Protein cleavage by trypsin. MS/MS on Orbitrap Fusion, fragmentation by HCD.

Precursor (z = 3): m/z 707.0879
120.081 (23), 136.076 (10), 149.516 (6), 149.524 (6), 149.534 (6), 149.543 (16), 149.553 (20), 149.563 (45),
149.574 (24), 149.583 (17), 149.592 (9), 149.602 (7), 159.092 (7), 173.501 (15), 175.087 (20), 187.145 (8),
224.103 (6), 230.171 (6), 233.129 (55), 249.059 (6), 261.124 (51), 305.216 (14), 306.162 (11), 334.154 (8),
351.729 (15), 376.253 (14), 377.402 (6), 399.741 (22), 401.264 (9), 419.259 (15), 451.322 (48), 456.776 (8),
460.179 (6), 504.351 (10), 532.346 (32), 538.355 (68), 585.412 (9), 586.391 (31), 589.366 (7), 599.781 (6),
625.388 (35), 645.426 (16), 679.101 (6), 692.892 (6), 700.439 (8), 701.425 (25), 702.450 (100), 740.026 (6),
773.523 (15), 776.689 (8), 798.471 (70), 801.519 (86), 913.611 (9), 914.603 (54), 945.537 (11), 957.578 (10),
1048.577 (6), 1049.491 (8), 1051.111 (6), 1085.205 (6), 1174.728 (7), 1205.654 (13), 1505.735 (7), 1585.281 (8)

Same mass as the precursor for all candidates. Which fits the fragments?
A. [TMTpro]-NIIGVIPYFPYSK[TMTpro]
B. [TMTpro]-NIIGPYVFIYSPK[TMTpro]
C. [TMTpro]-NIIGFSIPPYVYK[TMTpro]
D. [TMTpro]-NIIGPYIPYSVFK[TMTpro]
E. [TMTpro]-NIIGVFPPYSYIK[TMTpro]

Answer: A ([TMTpro]-NIIGVIPYFPYSK[TMTpro]). Matched ions (b and y): 14 for A, 7 for B, 5 for C, 5 for D and 6 for E.

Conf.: 99%
Explained peaks: Imm-F (120.08), Imm-Y (136.08), internal PY-CO (233.13), internal PY (261.12), whole tag (305.22), y4(2+) (399.74), b1 (419.26), y1 (451.32), a2 (504.35), b2 (532.35), y2 (538.36), b3 (645.43), y3 (701.43), b4 (702.45), a5 (773.52), y4 (798.47), b5 (801.52), b6 (914.60), y5 (945.54), b8 (1174.73), y7 (1205.65)